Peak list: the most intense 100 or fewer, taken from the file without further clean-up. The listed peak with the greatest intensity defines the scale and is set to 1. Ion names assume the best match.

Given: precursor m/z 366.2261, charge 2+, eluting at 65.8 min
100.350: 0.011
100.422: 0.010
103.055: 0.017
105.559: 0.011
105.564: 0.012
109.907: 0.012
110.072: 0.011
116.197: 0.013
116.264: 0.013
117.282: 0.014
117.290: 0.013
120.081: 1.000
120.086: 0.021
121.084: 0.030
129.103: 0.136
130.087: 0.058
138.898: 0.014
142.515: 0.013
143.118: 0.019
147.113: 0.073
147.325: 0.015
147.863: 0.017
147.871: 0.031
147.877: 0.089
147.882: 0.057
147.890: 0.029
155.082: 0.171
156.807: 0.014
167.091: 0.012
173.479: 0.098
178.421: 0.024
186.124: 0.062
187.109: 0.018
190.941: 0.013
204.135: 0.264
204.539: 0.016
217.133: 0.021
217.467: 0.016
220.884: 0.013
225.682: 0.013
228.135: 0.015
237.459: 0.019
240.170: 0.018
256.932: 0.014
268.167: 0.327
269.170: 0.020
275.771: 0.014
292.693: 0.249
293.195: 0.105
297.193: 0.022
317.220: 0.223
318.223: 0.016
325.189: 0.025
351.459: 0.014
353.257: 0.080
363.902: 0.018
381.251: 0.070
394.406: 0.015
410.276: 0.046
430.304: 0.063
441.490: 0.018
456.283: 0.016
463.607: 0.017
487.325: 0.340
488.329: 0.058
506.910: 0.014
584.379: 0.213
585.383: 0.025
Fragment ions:
147.113  y(1) +K
204.135  y(2) +G
317.220  y(3) +L
430.304  y(4) +L
487.325  y(5) +G
584.379  y(6) +P
292.693  y(6)++
129.103  y(1)-H2O
130.087  y(1)-NH3
186.124  y(2)-H2O
187.109  y(2)-NH3
217.133  a(2)
155.082  int(PG)
268.167  int(PGL)
381.251  int(PGLL)
120.081  imm(F)
121.084  imm(F) 13C
269.170  int(PGL) 13C
293.195  y(6)++ 13C
318.223  y(3) 13C
488.329  y(5) 13C
585.383  y(6) 13C
Peptide call: FPGLLGK - 99%
PTMs: none | Chemical formula: C36H58N8O8 | Theoretical neutral mass: 730.4378 Da | Precursor mass error: -0.2 ppm | Matched intensity: 78% | Backbone bonds with an ion: 6 of 6 | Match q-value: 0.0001 | Protein: Glycosyl transferase, group 2 family protein (DVU_2059, Q72AD8) | Organism: Nitratidesulfovibrio vulgaris | Order not fixed by the main ion series: none

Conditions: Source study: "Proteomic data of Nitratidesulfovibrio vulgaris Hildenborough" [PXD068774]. This one is from Nitratidesulfovibrio vulgaris str. Hildenborough. Recorded for this sample: strain: Hildenborough DSM 644; material: whole cell pellet; treatment: no sulfamethoxazole; dose: 0 µM; medium: hydrogen, acetate, sulfate; time: day 31, late stationary phase; extract: tryptic digest of crude extract. Protease: trypsin. The instrument was Orbitrap Fusion, and the fragmentation method was HCD.